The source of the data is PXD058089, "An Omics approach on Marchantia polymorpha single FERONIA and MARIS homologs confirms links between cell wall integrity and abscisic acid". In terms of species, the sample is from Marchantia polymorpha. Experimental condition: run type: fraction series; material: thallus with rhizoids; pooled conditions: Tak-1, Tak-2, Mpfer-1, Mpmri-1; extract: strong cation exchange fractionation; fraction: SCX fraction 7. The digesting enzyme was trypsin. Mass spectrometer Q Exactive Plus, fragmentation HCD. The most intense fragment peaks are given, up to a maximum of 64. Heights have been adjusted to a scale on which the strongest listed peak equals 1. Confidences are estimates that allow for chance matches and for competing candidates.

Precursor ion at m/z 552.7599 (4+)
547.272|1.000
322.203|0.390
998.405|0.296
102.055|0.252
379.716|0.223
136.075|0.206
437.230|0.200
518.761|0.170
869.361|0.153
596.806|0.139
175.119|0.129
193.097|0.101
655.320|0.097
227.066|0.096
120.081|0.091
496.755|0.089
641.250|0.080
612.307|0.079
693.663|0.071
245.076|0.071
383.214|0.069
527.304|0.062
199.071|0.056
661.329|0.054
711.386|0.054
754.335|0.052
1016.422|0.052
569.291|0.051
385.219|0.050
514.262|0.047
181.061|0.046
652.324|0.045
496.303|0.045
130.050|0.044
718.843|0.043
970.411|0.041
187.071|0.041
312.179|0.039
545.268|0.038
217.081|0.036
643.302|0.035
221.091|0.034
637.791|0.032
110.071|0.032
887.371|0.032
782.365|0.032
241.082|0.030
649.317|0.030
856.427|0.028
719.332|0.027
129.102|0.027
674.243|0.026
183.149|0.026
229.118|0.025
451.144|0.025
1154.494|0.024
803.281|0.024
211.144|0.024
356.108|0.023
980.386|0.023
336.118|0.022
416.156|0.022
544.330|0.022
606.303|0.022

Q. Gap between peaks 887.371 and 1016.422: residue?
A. The residue matching the gap of 129.051 is glutamate (E), residue mass 129.043.

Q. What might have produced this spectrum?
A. EDEERLDEVGYDDVGGVRR (99%)

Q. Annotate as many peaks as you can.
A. 175.119 y(1) +R; 544.330 y(5); 322.203 y(6)(2+) +V; 379.716 y(7)(2+) +D; 437.230 y(8)(2+) +D; 518.761 y(9)(2+) +Y; 547.272 y(10)(2+) +G; 596.806 y(11)(2+) +V; 661.329 y(12)(2+) +E; 718.843 y(13)(2+) +D; 569.291 y(15)(3+) +RL; 612.307 y(16)(3+) +E; 655.320 y(17)(3+) +E; 693.663 y(18)(3+) +D; 245.076 b(2) +ED; 887.371 b(7); 1016.422 b(8) +E; 527.304 y(5)-NH3; 856.427 y(8)-NH3; 652.324 y(12)-H2O(2+); 227.066 b(2)-H2O; 356.108 b(3)-H2O; 641.250 b(5)-H2O; 754.335 b(6)-H2O; 869.361 b(7)-H2O; 998.405 b(8)-H2O; 1154.494 b(10)-H2O; 102.055 a(1); 217.081 a(2); 193.097 internal GY-CO; 221.091 internal GY; 229.118 internal LD; 336.118 internal GYD; 385.219 internal RLD; 451.144 internal GYDD; 514.262 internal ERLD; 136.075 immonium Y
Another precursor seems to contribute: YDHEEEEGEDDFSQLAHR/4 at m/z 552.23, with 312.179 y(2); 383.214 y(3); 416.156 b(3); 674.243 b(5); 711.386 y(6); 803.281 b(6)